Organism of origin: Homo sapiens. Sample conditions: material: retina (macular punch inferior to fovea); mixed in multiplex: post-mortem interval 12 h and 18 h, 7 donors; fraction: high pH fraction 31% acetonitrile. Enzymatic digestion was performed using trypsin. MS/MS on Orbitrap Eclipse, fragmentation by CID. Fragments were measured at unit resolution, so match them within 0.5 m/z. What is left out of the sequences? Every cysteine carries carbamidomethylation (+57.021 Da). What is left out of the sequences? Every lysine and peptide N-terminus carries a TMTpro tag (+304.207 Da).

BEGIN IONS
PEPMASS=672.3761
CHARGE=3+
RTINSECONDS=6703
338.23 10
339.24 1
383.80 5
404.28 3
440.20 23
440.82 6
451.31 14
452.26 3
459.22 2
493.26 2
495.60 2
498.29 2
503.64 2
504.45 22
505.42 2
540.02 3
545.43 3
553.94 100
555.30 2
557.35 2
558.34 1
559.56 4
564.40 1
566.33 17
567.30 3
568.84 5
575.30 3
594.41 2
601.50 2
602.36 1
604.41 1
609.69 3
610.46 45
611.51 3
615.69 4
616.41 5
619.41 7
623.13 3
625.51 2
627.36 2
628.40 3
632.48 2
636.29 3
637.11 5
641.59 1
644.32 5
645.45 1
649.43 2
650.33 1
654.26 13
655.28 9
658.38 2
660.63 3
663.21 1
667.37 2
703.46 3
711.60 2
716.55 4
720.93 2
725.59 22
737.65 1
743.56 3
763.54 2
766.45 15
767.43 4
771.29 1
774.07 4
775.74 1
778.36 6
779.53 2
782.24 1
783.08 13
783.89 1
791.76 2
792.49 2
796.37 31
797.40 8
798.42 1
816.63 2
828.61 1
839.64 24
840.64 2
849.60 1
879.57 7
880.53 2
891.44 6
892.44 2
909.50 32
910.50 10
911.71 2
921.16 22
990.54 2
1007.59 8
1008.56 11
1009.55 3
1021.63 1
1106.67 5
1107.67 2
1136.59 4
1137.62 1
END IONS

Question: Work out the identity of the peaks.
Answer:
338.23,y(2) +YR
451.31,y(3) +L
566.33,y(4) +D
667.37,y(5) +T
796.37,y(6) +E
909.50,y(7) +L
1008.56,y(8) +V
1136.59,y(9) +Q
568.84,y(9)^2
625.51,y(10)^2 +L
404.28,b(1) +V
619.41,b(3) +SQ
766.45,b(4) +F
879.57,b(5) +L
1007.59,b(6) +Q
1106.67,b(7) +V
553.94,b(7)^2
610.46,b(8)^2 +L
725.59,b(10)^2 +ET
783.08,b(11)^2 +D
839.64,b(12)^2 +L
921.16,b(13)^2 +Y
778.36,y(6)-H2O
891.44,y(7)-H2O
504.45,b(6)^2 or y(8)^2
452.26,y(3) iso1
567.30,y(4) iso1
767.43,b(4) iso1
779.53,y(6)-H2O iso1
797.40,y(6) iso1
880.53,b(5) iso1
910.50,y(7) iso1
1009.55,y(8) iso1
1107.67,b(7) iso1
1137.62,y(9) iso1

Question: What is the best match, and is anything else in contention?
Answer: {"VSQFLQVLETDLYR": "high"}

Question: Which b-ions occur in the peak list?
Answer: b1, b3, b4, b5, b6, b7, b8, b10, b11, b12 and b13.

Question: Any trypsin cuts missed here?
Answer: No site was missed.

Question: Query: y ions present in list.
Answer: y2, y3, y4, y5, y6, y7, y8, y9 and y10.

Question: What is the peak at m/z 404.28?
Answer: m/z: 404.28 | Ion: b(1) | Description: the first residue (V), charge 1+